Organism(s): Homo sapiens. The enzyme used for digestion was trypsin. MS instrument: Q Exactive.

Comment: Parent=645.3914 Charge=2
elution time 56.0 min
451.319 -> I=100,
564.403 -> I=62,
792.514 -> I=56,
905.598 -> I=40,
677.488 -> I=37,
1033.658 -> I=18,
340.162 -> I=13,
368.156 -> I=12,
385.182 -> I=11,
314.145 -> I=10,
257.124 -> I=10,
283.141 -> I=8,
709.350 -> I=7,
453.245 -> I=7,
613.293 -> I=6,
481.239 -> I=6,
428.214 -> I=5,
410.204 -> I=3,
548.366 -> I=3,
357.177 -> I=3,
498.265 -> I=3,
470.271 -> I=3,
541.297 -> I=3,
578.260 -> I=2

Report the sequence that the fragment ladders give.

Since the precursor at m/z 645.3914 has charge 2+, its neutral mass is 1288.768 Da.

y ions, from the C-terminus, starting at water plus a proton (19.018):
y1 451.319: +432.301 = K(+304.21)
y2 564.403: +113.084 = L/I
y3 677.488: +113.085 = L/I
y4 792.514: +115.026 = D
y5 905.598: +113.084 = L/I
y(n) 1033.658: +128.060 = a mass that would fit Q, or A + G
Difference between MH+ and the last y ion: 256.12 = maybe Q + Q

b ions: N-terminus first, starting mass one proton (1.007):
b(n) 257.124: +256.117 = maybe Q + Q
b(n) 314.145: +57.021 = G
b(n) 385.182: +71.037 = A
b(n) 498.265: +113.083 = L/I
b(n) 613.293: +115.028 = D
Going from the last b ion to the whole peptide (MH+ minus water): 658.47 = residues left unassigned

Partial sequence: <256.117>GALDLLK(tmtpro). Read L as L or I.

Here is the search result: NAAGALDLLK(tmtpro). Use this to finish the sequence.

256.117: NAA, 256.117 by calculation
Whole peptide: calculated 1288.768 Da, measured 1288.768.

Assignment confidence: high
Marked peaks: 451.319 y1, 564.403 y2, 792.514 y4, 905.598 y5, 677.488 y3, 1033.658 y7, 368.156 b5-17, 385.182 b5, 314.145 b4, 257.124 b3, 709.350 b8-17, 613.293 b7, 481.239 b6-17, 357.177 internal GALD, 498.265 b6, 470.271 a6